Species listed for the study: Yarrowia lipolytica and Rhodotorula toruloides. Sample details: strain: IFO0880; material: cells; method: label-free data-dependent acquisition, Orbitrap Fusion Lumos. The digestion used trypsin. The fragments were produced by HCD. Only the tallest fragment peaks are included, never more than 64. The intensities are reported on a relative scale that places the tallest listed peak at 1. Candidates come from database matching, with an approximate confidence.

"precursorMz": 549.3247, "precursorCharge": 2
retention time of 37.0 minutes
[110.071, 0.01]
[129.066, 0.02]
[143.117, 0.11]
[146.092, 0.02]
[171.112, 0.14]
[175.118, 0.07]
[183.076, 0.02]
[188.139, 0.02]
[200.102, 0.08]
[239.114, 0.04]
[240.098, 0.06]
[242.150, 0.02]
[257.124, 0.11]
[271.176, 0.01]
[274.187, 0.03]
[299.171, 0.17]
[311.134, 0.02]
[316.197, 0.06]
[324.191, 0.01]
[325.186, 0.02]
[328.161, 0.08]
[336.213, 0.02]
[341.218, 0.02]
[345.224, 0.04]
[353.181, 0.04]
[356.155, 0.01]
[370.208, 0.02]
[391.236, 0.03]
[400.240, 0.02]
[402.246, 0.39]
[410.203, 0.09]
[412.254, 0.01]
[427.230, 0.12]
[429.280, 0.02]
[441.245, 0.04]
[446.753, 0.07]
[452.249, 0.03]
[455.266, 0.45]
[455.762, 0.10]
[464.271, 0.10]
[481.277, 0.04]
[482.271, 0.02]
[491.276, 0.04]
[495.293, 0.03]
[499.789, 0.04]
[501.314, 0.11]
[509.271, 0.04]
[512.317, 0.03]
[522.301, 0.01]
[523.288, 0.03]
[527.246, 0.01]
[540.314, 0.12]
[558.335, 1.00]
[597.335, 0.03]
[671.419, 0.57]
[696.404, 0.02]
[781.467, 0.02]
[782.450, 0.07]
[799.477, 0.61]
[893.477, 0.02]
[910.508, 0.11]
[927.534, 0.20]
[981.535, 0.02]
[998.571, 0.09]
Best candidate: VAQQLGVGAVR (very likely)
Modified residues: none; Calculated monoisotopic mass: 1096.6353 Da; Error: -0.4 ppm; Explained intensity: 81%; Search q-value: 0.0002; Precursor neutral mass: 1096.635 Da
Peak identities: 558.335 (y6); 799.477 (y8); 671.419 (y7); 402.246 (y4); 927.534 (y9); 299.171 (b3); 171.112 (b2); 427.230 (b4); 540.314 (b5); 501.314 (y5); 910.508 (y9-NH3); 257.124 (internal-QQ); 143.117 (a2); 464.271 (y9(2+)); 455.762 (y9-NH3(2+)); 998.571 (y10); 410.203 (b4-NH3); 200.102 (internal-AQ); 328.161 (internal-AQQ); 782.450 (y8-NH3); 175.118 (y1); 441.245 (internal-AQQL); 499.789 (y10(2+)); 345.224 (y3); 491.276 (y10-NH3(2+)); 597.335 (b6); 512.317 (a5); 274.187 (y2); 523.288 (b5-NH3); 336.213 (y7(2+)); 400.240 (y8(2+)); 242.150 (internal-QL); 696.404 (b7); 370.208 (internal-QQL); 129.066 (internal-GA); 271.176 (a3); 522.301 (b5-H2O)